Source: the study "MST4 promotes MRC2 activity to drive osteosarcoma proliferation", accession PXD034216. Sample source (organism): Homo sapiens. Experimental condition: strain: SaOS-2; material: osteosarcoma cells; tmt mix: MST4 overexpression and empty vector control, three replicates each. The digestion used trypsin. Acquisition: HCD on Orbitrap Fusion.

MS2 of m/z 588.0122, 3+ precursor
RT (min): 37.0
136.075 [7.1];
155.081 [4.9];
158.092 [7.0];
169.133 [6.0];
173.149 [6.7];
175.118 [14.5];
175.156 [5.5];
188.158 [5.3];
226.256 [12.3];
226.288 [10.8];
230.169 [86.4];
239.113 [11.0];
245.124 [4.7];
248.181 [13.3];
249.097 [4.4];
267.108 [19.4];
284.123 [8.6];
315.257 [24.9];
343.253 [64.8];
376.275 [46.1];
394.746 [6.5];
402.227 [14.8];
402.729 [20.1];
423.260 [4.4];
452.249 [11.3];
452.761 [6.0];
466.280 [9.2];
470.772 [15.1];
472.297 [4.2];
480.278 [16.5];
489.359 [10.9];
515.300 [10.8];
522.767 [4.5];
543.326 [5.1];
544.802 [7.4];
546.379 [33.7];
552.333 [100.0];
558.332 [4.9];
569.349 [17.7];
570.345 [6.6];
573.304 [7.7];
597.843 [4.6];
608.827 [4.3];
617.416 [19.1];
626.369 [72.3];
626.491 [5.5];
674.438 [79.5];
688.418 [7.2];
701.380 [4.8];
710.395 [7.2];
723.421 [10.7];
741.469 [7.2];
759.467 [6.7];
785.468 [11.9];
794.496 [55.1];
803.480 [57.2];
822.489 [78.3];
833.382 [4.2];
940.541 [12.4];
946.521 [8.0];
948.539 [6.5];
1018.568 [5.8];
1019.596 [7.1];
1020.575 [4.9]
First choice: [+229.1629]-LPEGPVHEGAGLK[+229.1629] 0.99
Calculated monoisotopic mass: 1761.0191 Da; Mass error: -2.4 ppm; Explained intensity: 68%; Backbone bonds with an ion: 11 of 12; Protein: Protein AHNAK2 (AHNAK2, Q8IVF2); Residues: 4366-4378; Protein's organism: Homo sapiens; Neutral mass: 1761.015 Da; Order not shown by the fragments: P2-E3
Peak identities:
376.28 → y1
489.36 → y2
546.38 → y3
617.42 → y4
674.44 → y5
803.48 → y6
940.54 → y7
470.77 → y7^2+
710.40 → y12^2+
343.25 → b1
569.35 → b3
626.37 → b4
723.42 → b5
822.49 → b6
480.28 → b7^2+
544.80 → b8^2+
573.30 → b9^2+
608.83 → b10^2+
785.47 → y6-H2O
701.38 → y12-H2O^2+
315.26 → a1
794.50 → a6
155.08 → int. GP
239.11 → int. HE-CO
249.10 → int. HE-H2O
267.11 → int. HE
284.12 → int. PEG
230.17 → intact tag